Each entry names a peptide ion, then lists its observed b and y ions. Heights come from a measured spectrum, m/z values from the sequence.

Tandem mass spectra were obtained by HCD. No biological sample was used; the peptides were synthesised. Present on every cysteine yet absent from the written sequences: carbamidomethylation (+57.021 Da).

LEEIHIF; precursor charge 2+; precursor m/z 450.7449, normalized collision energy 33
166.086;0.85 y1
243.134;0.63 b2
279.170;0.13 y2
372.177;0.15 b3
416.229;0.82 y3
529.313;0.18 y4
622.320;0.75 b5
658.356;0.62 y5
787.398;1.00 y6

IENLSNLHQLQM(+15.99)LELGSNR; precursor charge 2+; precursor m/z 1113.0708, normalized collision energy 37
175.119;0.28 y1
243.134;0.58 b2
289.162;0.12 y2
357.177;1.00 b3
376.194;0.13 y3
433.215;0.49 y4
470.261;0.12 b4
546.299;0.63 y5
557.293;0.04 b5
671.336;0.14 b6
675.342;0.31 y6
721.364;0.10 y12²⁺
784.420;0.18 b7
788.426;0.26 y7
921.479;0.23 b8
935.461;0.06 y8
1049.537;0.24 b9
1063.520;0.13 y9
1162.621;0.12 b10
1176.604;0.12 y10
1290.680;0.07 b11
1304.663;0.10 y11
1441.722;0.09 y12

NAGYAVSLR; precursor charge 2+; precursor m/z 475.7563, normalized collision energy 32
175.119;0.15 y1
186.087;0.56 b2
243.109;0.17 b3
288.203;0.02 y2
375.235;0.21 y3
406.172;0.02 b4
474.303;0.30 y4
545.341;0.61 y5
708.404;0.27 y6
765.425;1.00 y7
836.462;0.10 y8

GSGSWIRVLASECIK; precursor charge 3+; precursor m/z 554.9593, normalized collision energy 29
145.061;0.18 b2
147.113;0.07 y1
260.197;0.03 y2
289.114;0.04 b4
354.173;0.01 y6²⁺
372.693;0.03 b7²⁺
420.228;0.05 y3
422.227;0.03 b8²⁺
478.769;0.01 b9²⁺
538.300;0.16 y9²⁺
594.842;0.35 y10²⁺
636.302;0.16 y5
687.882;0.52 y11²⁺
707.339;0.37 y6
731.398;0.28 y12²⁺
744.379;0.04 b7
759.909;1.00 y13²⁺
820.423;0.06 y7
843.447;0.07 b8
919.492;0.02 y8
956.531;0.02 b9

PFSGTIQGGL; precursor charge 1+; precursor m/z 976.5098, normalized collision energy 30
132.102;0.06 y1
189.123;0.06 y2
245.128;0.48 b2
332.160;0.45 b3
374.203;0.37 y4
389.182;0.32 b4
487.287;0.10 y5
490.230;1.00 b5
603.314;0.48 b6
731.372;0.42 b7
732.389;0.15 y8
879.457;0.06 y9

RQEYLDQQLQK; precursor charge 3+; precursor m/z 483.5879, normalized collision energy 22
147.113;0.23 y1
207.608;0.01 b3²⁺
275.171;0.08 y2
285.167;0.04 b2
289.140;0.12 b4²⁺
322.690;0.05 y5²⁺
345.682;0.07 b5²⁺
380.203;0.10 y6²⁺
388.255;0.13 y3
403.196;0.08 b6²⁺
414.210;0.40 b3
436.745;0.06 y7²⁺
467.225;0.06 b7²⁺
516.314;0.15 y4
531.254;0.12 b8²⁺
577.273;1.00 b4
587.796;0.09 b9²⁺
644.373;0.18 y5
651.826;0.03 b10²⁺
690.357;0.28 b5
759.400;0.50 y6
805.384;0.11 b6
872.484;0.07 y7
933.442;0.04 b7
1061.501;0.05 b8
1174.585;0.01 b9

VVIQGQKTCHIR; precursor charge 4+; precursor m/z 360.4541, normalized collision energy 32
175.119;0.53 y1
199.144;0.12 b2
213.135;0.05 y3²⁺
288.203;0.27 y2
293.150;0.03 y4²⁺
343.674;0.08 y5²⁺
407.721;0.27 y6²⁺
425.262;0.33 y3
471.751;0.04 y7²⁺
500.261;0.48 y8²⁺
564.291;0.15 y9²⁺
585.293;0.55 y4
620.833;0.10 y10²⁺
686.340;1.00 y5
814.435;0.45 y6
942.494;0.10 y7
999.515;0.12 y8

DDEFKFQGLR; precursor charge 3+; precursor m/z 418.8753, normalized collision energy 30
175.119;0.24 y1
231.061;0.28 b2
288.203;0.05 y2
345.224;0.46 y3
360.104;0.05 b3
374.727;0.34 y6²⁺
448.261;0.22 y7²⁺
473.283;0.37 y4
512.782;0.08 y8²⁺
570.296;0.07 y9²⁺
620.352;1.00 y5
748.446;0.15 y6
895.515;0.03 y7

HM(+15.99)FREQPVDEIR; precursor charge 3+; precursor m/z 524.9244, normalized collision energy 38
175.119;0.49 y1
285.102;0.06 b2
288.203;1.00 y2
364.701;0.10 y6²⁺
417.246;0.51 y3
423.190;0.14 b6²⁺
471.716;0.02 b7²⁺
532.273;0.35 y4
571.302;0.05 y9²⁺
578.764;0.10 b9²⁺
631.341;0.19 y5
643.285;0.05 b10²⁺
644.836;0.65 y10²⁺
717.314;0.02 b5
718.354;0.14 y11²⁺
728.394;0.57 y6
845.372;0.06 b6
856.452;0.08 y7
985.495;0.14 y8

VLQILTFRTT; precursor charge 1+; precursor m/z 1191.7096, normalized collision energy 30
213.160;0.11 b2
341.218;1.00 b3
377.214;0.11 y3
454.302;0.63 b4
524.283;0.17 y4
567.386;0.25 b5
625.330;0.08 y5
668.434;0.15 b6
738.414;0.11 y6
851.499;0.07 y7
971.604;0.55 b8
979.557;0.06 y8
1072.651;0.39 b9

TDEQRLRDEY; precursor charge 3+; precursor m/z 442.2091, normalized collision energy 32
182.081;0.21 y1
217.082;0.10 b2
426.222;0.03 y6²⁺
450.238;0.02 b7²⁺
490.251;0.22 y7²⁺
507.752;0.05 b8²⁺
554.773;0.49 y8²⁺
572.273;0.03 b9²⁺
582.252;0.02 y4
612.286;1.00 y9²⁺
695.336;0.03 y5

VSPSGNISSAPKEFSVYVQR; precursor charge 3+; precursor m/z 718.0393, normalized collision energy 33
175.119;0.14 y1
187.108;0.37 b2
303.178;0.10 y2
402.246;0.13 y3
565.309;0.42 y4
578.311;0.14 y9²⁺
626.838;0.50 y10²⁺
662.356;0.12 y11²⁺
664.378;0.17 y5
705.872;0.11 y12²⁺
749.388;0.52 y13²⁺
751.410;0.47 y6
805.930;0.18 y14²⁺
862.952;0.14 y15²⁺
891.463;0.57 y16²⁺
898.478;0.58 y7
934.979;1.00 y17²⁺
983.505;0.72 y18²⁺
1027.021;0.13 y19²⁺
1027.521;0.65 y8
1155.616;0.11 y9
1252.668;0.77 y10
1323.706;0.13 y11
1410.738;0.11 y12
1497.770;0.18 y13